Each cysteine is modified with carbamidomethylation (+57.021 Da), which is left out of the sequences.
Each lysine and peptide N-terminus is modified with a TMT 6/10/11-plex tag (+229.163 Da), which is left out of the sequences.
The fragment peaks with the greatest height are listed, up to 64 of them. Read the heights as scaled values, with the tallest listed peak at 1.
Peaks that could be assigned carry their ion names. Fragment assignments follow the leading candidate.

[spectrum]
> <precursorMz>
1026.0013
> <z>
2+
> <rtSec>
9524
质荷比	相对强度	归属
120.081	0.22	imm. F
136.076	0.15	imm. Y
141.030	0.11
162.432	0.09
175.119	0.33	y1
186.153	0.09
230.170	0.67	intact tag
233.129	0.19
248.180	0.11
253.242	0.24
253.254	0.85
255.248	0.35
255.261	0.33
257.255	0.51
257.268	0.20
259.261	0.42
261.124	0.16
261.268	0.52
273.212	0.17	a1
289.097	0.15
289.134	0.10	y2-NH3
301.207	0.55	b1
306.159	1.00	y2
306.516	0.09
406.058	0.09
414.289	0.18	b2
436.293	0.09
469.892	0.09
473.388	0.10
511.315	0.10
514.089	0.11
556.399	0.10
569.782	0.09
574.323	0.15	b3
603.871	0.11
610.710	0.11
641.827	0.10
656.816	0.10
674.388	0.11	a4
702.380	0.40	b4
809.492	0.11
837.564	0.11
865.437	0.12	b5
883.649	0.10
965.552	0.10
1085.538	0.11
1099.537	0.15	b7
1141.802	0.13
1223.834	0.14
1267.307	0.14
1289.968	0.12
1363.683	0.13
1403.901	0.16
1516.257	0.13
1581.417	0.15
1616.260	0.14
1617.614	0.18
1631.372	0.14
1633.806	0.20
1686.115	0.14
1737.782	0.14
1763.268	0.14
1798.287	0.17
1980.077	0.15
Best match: ALCQYFSPYLSADMR
ID confidence: 99%
Molecular formula: C89[13C]4H140N21[15N]O26S2 | Error: +1.2 ppm | Share of listed intensity explained: 33% | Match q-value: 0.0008 | Precursor neutral mass: 2049.988 Da | Stretches of unproven order: F6-S7, P8-D13

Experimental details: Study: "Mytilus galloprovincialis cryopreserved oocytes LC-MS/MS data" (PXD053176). Taxonomy: Mytilus galloprovincialis. Conditions of this sample: material: oocytes; multiplexed conditions: seawater control, DMSO 1.5 M, ethylene glycol 1.5 M, each cryoprotectant with flash freezing or monitored slow freezing; fraction: 6. Enzyme: trypsin. Instrument used: LTQ Orbitrap Elite.